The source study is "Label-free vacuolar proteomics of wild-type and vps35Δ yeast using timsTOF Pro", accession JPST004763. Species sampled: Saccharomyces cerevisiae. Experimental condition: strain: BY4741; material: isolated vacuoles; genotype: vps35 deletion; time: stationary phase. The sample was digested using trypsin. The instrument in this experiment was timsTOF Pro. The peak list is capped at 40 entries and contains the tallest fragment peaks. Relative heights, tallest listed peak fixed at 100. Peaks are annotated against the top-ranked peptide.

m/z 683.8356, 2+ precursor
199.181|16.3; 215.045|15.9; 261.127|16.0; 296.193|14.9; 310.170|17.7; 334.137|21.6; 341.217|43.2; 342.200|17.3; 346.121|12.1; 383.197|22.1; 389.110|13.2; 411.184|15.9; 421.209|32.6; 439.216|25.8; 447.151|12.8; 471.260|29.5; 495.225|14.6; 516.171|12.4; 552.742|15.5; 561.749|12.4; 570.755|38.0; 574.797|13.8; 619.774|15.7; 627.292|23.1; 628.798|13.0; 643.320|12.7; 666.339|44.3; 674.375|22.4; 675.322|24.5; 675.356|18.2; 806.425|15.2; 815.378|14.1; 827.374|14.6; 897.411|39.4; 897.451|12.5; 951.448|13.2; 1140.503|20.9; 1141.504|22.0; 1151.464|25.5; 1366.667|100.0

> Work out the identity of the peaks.
199.181 [a2], 310.170 [y2], 341.217 [b3], 421.209 [y3-H2O], 439.216 [y3], 561.749 [y9-H2O++], 570.755 [y9++], 627.292 [y10++], 666.339 [y5], 675.322 [p-NH3++], 815.378 [b7], 897.411 [y7], 1140.503 [y9], 1141.504 [y9 isotope], 1366.667 [p]

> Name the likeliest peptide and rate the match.
LLNEAC(cam)NIEYK
Reliability: 99%

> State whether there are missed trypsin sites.
Missed sites: 0.

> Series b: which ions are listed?
b3 and b7.

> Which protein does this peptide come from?
Protein DOM34 (DOM34, P33309), residues 129 to 139.